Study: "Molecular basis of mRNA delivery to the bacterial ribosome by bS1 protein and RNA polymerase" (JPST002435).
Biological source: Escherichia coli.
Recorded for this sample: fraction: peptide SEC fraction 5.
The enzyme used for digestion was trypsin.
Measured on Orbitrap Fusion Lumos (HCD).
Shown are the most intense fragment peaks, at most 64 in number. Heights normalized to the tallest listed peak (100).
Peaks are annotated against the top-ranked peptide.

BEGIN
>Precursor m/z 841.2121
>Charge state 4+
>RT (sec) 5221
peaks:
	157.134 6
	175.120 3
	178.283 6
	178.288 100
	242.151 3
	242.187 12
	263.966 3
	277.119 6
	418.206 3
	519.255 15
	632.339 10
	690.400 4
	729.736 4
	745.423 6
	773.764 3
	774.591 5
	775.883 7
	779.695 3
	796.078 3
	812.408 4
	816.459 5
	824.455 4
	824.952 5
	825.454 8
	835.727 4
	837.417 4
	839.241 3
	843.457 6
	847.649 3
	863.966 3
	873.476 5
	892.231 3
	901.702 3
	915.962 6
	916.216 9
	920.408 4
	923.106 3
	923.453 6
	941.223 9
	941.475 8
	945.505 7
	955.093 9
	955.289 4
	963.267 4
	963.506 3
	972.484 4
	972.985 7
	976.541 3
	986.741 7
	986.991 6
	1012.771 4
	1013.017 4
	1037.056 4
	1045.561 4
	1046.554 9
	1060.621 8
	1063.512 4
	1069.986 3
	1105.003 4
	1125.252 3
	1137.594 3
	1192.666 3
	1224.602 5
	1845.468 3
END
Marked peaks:
  175.12 y1
  418.21 y3
  519.26 y4
  632.34 y5
  745.42 y6
  816.46 y7
  945.51 y8
  1046.55 y9
  1060.62 b11
  824.46 b16++
  1045.56 b20++
  1037.06 b20-NH3++
  824.95 b16++ iso1
  825.45 b16++ iso2
Best hit: VGTLPSHLAALMQTNINVQTLLTEAILTENR
Match confidence: good
Lower-ranked matches: nothing close
Modifications: none
Theoretical neutral mass: 3360.8075 Da
Precursor error: +3.5 ppm
Explained intensity: 22%
Cleavages seen: 11 of 30
From protein: Alpha-galactosidase (melA, P06720)
Position in protein: 378-408
Species: Escherichia coli
Order not shown by the fragments: V1-L11, M12-I16, N17-T20, E29-N30